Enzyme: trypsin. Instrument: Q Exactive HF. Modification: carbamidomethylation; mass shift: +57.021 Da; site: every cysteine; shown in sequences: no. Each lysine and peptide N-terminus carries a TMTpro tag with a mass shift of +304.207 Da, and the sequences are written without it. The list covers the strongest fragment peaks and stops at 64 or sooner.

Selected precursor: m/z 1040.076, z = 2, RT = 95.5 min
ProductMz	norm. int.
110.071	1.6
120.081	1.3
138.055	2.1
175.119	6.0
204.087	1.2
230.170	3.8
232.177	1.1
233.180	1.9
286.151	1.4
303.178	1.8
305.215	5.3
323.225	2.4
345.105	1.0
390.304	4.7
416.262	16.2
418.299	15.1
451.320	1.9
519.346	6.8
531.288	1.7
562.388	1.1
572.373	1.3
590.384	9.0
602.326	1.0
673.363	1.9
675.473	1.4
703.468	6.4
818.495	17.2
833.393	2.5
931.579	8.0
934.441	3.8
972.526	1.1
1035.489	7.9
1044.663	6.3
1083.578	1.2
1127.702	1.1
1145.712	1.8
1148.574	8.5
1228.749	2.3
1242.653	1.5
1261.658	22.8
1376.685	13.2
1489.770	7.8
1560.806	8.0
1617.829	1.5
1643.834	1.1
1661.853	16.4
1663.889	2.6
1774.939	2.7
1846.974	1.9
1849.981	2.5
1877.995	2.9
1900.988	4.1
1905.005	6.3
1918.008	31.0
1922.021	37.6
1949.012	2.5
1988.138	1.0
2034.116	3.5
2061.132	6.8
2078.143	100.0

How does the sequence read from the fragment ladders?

A precursor at m/z 1040.076 with charge 2+ means a neutral mass of 2078.137 Da.

y series, C-terminal end first, starting from the mass of water plus a proton (19.018):
y1 175.119: +156.101 = R
y2 303.178: +128.059 = Q
y3 416.262: +113.084 = L/I
y4 531.288: +115.026 = D
y5 602.326: +71.038 = A
y6 673.363: +71.037 = A
y7 833.393: +160.030 = C(+57.02)
y8 934.441: +101.048 = T
y9 1035.489: +101.048 = T
y10 1148.574: +113.085 = L/I
y11 1261.658: +113.084 = L/I
y12 1376.685: +115.027 = D
y13 1489.770: +113.085 = L/I
y14 1560.806: +71.036 = A
y15 1661.853: +101.047 = T
MH+ minus the last y ion: 417.29 = L/I with the terminal +304.21

Reading from the N-terminal end, the b series starts at a proton (1.007):
b1 418.299: +417.292 = L/I with the terminal +304.21
b2 519.346: +101.047 = T
b3 590.384: +71.038 = A
b4 703.468: +113.084 = L/I
b5 818.495: +115.027 = D
b6 931.579: +113.084 = L/I
b7 1044.663: +113.084 = L/I
b8 1145.712: +101.049 = T
b(n) 1663.889: +518.177 = an unresolved gap
Subtracting water and the last b ion from MH+: 397.25 = an unresolved gap

Peptide match LTAIDILTTCAADIQR; calc. mass 2078.137 Da. Telling L from I takes more than these masses.

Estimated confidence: almost certain, 99%
Ion assignments:
y1+	175.119
y2+	303.178
y3+	416.262
y4+	531.288
y5+	602.326
y6+	673.363
y7+	833.393
y8+	934.441
y9+	1035.489
y10+	1148.574
y11+	1261.658
y12+	1376.685
y13+	1489.770
y14+	1560.806
y15+	1661.853
b1+	418.299
b2+	519.346
b3+	590.384
b4+	703.468
b5+	818.495
b6+	931.579
b7+	1044.663
b8+	1145.712
b13+	1663.889
y2-NH3+	286.151
y15-H2O+	1643.834
b3-H2O+	572.373
b8-H2O+	1127.702
b9-H2O+	1228.749
a1+	390.304
a3+	562.388
a4+	675.473
cleaved tag	305.215